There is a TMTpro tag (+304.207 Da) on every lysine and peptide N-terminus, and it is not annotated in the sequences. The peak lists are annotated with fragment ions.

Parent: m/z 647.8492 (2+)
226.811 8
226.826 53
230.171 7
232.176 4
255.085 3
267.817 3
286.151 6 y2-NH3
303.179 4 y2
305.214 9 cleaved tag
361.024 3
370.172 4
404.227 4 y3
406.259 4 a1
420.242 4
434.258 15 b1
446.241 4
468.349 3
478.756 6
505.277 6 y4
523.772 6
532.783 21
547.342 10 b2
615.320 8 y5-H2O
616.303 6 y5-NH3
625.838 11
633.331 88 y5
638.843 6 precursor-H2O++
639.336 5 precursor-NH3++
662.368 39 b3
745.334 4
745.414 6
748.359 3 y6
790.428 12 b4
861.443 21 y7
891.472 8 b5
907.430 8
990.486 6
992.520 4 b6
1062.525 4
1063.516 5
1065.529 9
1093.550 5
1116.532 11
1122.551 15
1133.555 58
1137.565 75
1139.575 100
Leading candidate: Q(+0.98)LDQTTQR (99%)
Calculated monoisotopic mass: 1293.6849 Da; Precursor mass error: -0.8 ppm; Cleavages seen: 6 of 7; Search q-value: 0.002

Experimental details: Protein cleavage by trypsin. Data acquired on Orbitrap Fusion Lumos.